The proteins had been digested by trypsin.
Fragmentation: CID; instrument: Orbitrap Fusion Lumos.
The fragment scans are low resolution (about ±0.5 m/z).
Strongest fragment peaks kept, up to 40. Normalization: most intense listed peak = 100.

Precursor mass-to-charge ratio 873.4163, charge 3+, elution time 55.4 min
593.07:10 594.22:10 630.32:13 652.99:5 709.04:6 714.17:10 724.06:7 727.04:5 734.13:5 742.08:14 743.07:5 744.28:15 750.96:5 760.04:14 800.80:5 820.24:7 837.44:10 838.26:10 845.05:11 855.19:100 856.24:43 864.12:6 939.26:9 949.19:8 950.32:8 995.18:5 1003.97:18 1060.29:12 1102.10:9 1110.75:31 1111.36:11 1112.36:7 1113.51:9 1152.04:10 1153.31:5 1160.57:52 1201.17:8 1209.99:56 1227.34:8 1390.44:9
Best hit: AQVVTIENSVMDHNNNTIQN[+0.9840]GYR
Confidence in the match: 0.60
Next best: AQVVTIENSVMDHNN[+0.9840]NTIQNGYR [0.05]
Peak identities for the leading candidate:
- y12++, 724.06
- b8-H2O, 837.44
- b8, 855.19
- b8 M+1, 856.24
- y16++, 939.26
- y17++, 1003.97
- y18++, 1060.29
- y19-H2O++, 1102.10
- y19++, 1110.75
- y20++, 1160.57
- y21-H2O++, 1201.17
- y21++, 1209.99